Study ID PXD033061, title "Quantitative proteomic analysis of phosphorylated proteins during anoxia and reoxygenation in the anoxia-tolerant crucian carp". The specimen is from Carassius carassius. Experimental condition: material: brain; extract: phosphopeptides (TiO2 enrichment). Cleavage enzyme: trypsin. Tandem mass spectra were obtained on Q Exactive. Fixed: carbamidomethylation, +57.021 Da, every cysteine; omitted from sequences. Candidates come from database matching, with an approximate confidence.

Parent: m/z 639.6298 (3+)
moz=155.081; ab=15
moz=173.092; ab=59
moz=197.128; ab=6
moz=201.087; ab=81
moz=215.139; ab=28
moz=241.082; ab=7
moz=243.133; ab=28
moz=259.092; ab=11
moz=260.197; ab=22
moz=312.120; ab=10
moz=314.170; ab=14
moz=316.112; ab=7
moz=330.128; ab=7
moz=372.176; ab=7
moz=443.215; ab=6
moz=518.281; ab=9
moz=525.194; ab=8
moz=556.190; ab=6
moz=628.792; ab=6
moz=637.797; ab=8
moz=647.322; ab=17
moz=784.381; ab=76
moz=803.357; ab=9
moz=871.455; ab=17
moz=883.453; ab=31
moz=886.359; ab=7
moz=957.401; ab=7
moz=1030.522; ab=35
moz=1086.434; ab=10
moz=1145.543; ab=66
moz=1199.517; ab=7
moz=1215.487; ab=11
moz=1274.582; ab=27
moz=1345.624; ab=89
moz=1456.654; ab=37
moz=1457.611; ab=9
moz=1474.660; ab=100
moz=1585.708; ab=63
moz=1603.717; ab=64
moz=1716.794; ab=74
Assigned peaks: 1474.660 [y(12)]; 1345.624 [y(11)]; 201.087 [b(2)]; 784.381 [y(6)]; 1716.794 [y(14)]; 1145.543 [y(9)]; 1603.717 [y(13)]; 1585.708 [y(13)-H2O]; 173.092 [a(2)]; 1456.654 [y(12)-H2O]; 1030.522 [y(8)]; 883.453 [y(7)]; 215.139 [int. EL-CO]; 243.133 [int. EL]; 1274.582 [y(10)]; 260.197 [y(2)]; 647.322 [y(5)]; 314.170 [b(3)]; 259.092 [int. EE]; 312.120 [int. EEA-H2O]; 518.281 [y(4)]; 525.194 [int. HEEE]; 637.797 [y(10)²⁺]; 372.176 [int. ELE]; 241.082 [int. EE-H2O]; 316.112 [int. AED]; 330.128 [int. EEA]; 443.215 [b(4)]; 628.792 [y(10)-H2O²⁺]
Rank 1: AELEEAEDFVHEEELK - near certain
Elemental formula: C83H125N19O33
Precursor mass error: -0.6 ppm
Explained intensity: 91%
Bond coverage: 12 of 15
From protein: LOW QUALITY PROTEIN: microtubule-associated protein 1A-like (LOC113051363, A0A6P6KFF7)
Protein positions: 655-670
Neutral mass: 1915.868 Da